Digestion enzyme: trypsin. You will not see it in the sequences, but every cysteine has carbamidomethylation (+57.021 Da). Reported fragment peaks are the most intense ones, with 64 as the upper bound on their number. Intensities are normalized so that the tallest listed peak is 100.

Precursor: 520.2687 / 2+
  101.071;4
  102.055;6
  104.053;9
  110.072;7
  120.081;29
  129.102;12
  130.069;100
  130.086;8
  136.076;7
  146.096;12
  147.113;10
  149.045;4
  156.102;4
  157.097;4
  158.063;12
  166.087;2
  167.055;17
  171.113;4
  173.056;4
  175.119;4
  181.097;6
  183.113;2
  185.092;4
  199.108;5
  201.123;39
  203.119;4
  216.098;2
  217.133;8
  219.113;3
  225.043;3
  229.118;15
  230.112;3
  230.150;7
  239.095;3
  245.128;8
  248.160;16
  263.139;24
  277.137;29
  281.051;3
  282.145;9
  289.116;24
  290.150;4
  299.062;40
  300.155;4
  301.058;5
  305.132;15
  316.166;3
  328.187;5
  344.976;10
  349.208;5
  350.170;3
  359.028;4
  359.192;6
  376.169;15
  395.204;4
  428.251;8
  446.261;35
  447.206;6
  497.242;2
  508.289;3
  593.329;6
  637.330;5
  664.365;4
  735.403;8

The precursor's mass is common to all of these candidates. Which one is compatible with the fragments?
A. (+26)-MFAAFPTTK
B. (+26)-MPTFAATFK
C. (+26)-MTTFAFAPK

Candidate A, (+26)-MFAAFPTTK. The matched b and y ions number 11 for A, 2 for B and 2 for C.

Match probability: 90%
Labelled peaks: 130.07 a1, 446.26 y4, 120.08 Imm-F, 277.14 a2, 248.16 y2, 376.17 b3, 305.13 b2, 129.10 y1-18, 158.06 b1, 147.11 y1, 104.05 Imm-M, 282.15 PTT-18 internal, 428.25 y4-18, 130.09 y1-17, 245.13 FP internal, 735.40 y7, 217.13 FP-28 internal, 230.15 y2-18, 593.33 y5, 447.21 b4, 181.10 PT-18 internal, 199.11 PT internal, 349.21 y3, 664.37 y6, 171.11 PT-28 internal, 290.15 FAA internal, 300.16 PTT internal, 316.17 AFP internal, 219.11 FA internal